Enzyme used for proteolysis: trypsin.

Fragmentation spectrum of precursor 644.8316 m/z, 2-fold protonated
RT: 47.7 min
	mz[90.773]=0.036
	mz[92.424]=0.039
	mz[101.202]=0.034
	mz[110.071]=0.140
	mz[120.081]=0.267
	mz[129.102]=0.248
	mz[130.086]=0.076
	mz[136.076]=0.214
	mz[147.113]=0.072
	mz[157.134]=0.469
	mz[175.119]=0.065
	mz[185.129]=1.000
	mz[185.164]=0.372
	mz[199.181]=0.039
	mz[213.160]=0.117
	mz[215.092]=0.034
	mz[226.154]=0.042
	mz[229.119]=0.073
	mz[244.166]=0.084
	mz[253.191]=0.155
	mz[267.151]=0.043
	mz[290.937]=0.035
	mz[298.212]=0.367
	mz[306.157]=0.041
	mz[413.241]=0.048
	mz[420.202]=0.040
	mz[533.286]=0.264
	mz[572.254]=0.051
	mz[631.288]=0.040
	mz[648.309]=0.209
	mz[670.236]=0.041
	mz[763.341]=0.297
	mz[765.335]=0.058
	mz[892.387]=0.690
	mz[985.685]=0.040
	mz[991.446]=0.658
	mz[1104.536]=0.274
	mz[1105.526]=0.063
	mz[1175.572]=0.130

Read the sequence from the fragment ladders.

Neutral precursor mass: 1287.649 Da, from m/z 644.8316 at charge 2+.

y ladder, starting at 19.018 for water plus a proton, read from the C-terminus:
y1 175.119: +156.101 = R
y2 306.157: +131.038 = M
y3 420.202: +114.045 = N
y4 533.286: +113.084 = L/I
y5 648.309: +115.023 = D
y6 763.341: +115.032 = D
y7 892.387: +129.046 = E
y8 991.446: +99.059 = V
y9 1104.536: +113.090 = L/I
y10 1175.572: +71.036 = A
Final y -> MH+: 113.08 = L/I

The b series goes from the N-terminus, and its starting value is a proton (1.007):
b2 185.129: +184.122 = a gap, perhaps A + L/I
b3 298.212: +113.083 = L/I

Match: IAIVEDDINMR, calculated mass 1287.649 Da. These steps cannot tell L from I.

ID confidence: 0.99
Annotation: {"157.13": "a(2)", "175.12": "y(1)", "185.13": "b(2)", "185.16": "internal IV-CO", "213.16": "internal IV", "229.12": "internal VE", "298.21": "b(3)", "306.16": "y(2)", "413.24": "internal AIVE", "420.20": "y(3)", "533.29": "y(4)", "631.29": "y(5)-NH3", "648.31": "y(5)", "763.34": "y(6)", "892.39": "y(7)", "991.45": "y(8)", "1104.54": "y(9)", "1105.53": "y(9) M+1", "1175.57": "y(10)"}